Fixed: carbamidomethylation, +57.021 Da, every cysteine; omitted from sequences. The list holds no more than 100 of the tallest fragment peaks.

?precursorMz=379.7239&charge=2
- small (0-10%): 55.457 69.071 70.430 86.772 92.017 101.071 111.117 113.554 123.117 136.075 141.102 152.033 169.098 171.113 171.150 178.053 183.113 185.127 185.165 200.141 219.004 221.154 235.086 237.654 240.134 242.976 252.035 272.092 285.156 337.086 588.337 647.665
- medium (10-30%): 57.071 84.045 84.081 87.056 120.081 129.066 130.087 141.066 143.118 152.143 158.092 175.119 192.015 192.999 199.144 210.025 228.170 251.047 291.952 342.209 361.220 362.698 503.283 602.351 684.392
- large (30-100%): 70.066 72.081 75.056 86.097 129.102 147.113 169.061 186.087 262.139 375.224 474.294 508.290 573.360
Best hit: GQVVIDK
Match confidence: almost certain
Modified residues: none
Theoretical neutral mass: 757.4334 Da
Mass error: -0.2 ppm
Source protein: Large ribosomal subunit protein bL32 (rpmF, A5FM90)
Protein's organism: Flavobacterium johnsoniae
Observed mass: 757.433 Da
Order taken from the database: G1-Q2
Ion assignments: 72.081 imm V, 84.045 imm Q-NH3, 84.081 imm K-NH3, 86.097 imm L/I, 101.071 imm Q, 129.102 y1-H2O, 130.087 y1-NH3, 147.113 y1, 158.092 a2, 169.061 b2-NH3, 171.150 int VV-CO, 186.087 b2, 199.144 int VV, 262.139 y2, 285.156 b3, 342.209 y6-H2O 2+, 375.224 y3, 474.294 y4, 573.360 y5, 684.392 y6-NH3

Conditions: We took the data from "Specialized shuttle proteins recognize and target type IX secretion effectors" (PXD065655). Biological source: Flavobacterium johnsoniae. Sample conditions: strain: CJ1827 (streptomycin-resistant derivative of ATCC 17061); material: cell lysate; medium: Casitone Yeast Extract (CYE); extract: anti-GFP co-immunoprecipitation after DSSO cross-linking. The enzyme used for digestion was trypsin. Note that the instrument was Q Exactive Plus. These are deconvoluted peaks, so an ion of higher charge, the precursor included, can appear at its 1+ m/z.